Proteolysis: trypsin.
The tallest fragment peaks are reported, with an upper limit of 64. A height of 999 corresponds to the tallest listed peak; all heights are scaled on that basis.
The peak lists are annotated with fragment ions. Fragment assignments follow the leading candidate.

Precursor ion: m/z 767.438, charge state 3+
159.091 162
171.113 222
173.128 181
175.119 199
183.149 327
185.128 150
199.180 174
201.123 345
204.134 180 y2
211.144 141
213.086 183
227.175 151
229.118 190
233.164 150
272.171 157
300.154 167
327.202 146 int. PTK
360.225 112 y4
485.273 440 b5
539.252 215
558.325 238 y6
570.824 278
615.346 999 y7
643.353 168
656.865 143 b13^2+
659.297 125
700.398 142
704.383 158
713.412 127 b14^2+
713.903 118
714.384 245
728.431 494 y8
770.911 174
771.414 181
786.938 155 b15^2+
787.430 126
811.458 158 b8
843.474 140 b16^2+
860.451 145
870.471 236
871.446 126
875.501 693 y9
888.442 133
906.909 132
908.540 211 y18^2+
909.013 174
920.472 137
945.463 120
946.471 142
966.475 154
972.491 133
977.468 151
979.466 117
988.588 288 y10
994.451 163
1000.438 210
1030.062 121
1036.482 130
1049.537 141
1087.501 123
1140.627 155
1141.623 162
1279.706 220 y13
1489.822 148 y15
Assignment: AGIKDPTKPIGSFLFLGPTGVGK - 90%
Formula: C108H174N26O29
Explained intensity: 38%
Residues the ladder does not order: A1-D5, P6-K8, P9-I10, G11-F13, P18-T19, G20-V21, G22-K23